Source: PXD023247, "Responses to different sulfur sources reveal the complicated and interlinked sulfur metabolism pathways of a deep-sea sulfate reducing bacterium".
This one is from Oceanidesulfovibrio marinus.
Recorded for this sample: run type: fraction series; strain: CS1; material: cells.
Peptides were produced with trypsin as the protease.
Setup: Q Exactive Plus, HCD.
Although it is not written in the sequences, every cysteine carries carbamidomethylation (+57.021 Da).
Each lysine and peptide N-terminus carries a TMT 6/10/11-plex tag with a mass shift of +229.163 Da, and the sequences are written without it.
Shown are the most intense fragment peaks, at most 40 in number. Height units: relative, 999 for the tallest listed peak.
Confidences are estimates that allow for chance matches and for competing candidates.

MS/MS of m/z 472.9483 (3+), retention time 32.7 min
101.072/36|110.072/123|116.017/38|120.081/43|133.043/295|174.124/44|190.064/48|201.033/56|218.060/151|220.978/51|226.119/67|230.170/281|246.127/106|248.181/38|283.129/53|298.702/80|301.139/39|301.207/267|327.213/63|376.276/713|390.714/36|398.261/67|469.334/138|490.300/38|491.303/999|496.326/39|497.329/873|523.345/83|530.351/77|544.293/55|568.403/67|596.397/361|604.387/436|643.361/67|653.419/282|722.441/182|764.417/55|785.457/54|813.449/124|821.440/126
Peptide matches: {"APVVGCLDK": "firm"}
Modifications: only the fixed ones
Elemental formula: C57[13C]8H111N13[15N]2O17S
Theoretical neutral mass: 1415.8212 Da
Share of listed intensity explained: 79%
Cleavages seen: 8 of 8
From protein: D-galactarate dehydratase (DQK91_14340, A0A6P1ZDD1)
Residues: 258-266
Taxon: Oceanidesulfovibrio marinus
Order not fixed by the main ion series: none
Annotated peaks: immonium C(cam) (133.043), int(GC-CO) (190.064), int(GC) (218.060), whole tag (230.170), b1 (301.207), y1 (376.276), b2 (398.261), a3 (469.334), y2 (491.303), b3 (497.329), a4 (568.403), b4 (596.397), y3 (604.387), b5 (653.419), y4 (764.417), a6 (785.457), b6 (813.449), y5 (821.440)